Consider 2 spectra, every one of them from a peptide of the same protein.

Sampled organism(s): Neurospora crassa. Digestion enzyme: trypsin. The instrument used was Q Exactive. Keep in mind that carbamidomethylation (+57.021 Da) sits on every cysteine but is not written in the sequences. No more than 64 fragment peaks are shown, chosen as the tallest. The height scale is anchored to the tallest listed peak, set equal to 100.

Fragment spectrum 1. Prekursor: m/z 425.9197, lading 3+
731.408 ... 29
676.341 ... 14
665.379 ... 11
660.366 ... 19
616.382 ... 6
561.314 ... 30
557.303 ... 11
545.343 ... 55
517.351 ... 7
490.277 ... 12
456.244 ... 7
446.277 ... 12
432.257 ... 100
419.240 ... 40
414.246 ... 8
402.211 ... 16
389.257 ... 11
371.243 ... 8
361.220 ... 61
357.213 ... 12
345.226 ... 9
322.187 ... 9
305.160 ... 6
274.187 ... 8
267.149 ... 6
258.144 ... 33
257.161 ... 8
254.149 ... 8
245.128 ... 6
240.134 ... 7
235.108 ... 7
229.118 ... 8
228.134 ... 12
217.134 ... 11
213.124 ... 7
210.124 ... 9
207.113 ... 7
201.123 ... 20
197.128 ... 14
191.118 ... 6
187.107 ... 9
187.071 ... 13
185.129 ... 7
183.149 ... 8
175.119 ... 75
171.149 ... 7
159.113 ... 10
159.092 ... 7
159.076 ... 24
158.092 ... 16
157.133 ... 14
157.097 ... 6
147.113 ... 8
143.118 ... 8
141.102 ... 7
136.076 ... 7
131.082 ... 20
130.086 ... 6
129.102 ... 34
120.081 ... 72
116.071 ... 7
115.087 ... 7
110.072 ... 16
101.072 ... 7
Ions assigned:
175.119	y1 +R
274.187	y2 +V
361.220	y3 +S
432.257	y4 +A
660.366	y6 +DL
389.257	b3 +KFI
446.277	b4 +G
545.343	b5 +V
616.382	b6 +A
731.408	b7 +D
158.092	y1-NH3
257.161	y2-NH3
414.246	y4-H2O
371.243	b3-H2O
517.351	a5
129.102	internal GV-CO
131.082	internal AS-CO
157.097	internal GV
157.133	internal LA-CO
159.076	internal AS
159.113	internal SV-CO
185.129	internal LA
187.071	internal AD
187.107	internal SV
201.123	internal DL-CO
228.134	internal GVA
229.118	internal DL
240.134	internal ASV-H2O
258.144	internal ASV
120.081	imm(F)
Matches:
1. KFIGVADLASVR, almost certain

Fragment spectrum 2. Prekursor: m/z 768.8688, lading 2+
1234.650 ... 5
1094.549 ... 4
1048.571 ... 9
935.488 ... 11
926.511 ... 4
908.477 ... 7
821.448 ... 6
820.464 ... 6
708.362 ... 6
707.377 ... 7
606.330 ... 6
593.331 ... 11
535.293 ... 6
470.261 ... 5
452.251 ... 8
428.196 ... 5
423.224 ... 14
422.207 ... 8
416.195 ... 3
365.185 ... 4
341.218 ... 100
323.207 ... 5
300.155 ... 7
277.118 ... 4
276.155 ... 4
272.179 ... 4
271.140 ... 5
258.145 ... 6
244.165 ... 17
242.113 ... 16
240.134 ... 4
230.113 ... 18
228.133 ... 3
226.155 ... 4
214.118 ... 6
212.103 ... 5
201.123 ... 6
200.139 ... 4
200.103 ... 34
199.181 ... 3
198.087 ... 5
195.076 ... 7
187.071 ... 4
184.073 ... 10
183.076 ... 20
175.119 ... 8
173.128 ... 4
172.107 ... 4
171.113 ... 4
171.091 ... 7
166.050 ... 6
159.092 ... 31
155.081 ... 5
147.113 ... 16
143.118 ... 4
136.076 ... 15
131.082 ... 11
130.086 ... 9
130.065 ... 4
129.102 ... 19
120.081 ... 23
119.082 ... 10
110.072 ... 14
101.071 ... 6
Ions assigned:
147.113	y1 +K
276.155	y2 +E
423.224	y3 +F
593.331	y5 +GI
708.362	y6 +D
821.448	y7 +L
908.477	y8 +S
1094.549	y9 +W
200.103	b2 +AQ
271.140	b3 +A
129.102	y1-H2O
130.086	y1-NH3
258.145	y2-H2O
183.076	b2-NH3
172.107	a2
101.071	imm(Q)
120.081	imm(F)
159.092	imm(W)
Matches:
1. AQAGDWSLDGIFEK, almost certain

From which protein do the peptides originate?
Oxysterol binding protein (NCU10715, V5ILF2).

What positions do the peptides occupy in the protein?
KFIGVADLASVR (43-54), AQAGDWSLDGIFEK (449-462).

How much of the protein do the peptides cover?
6% of the protein: 26 of 471 residues.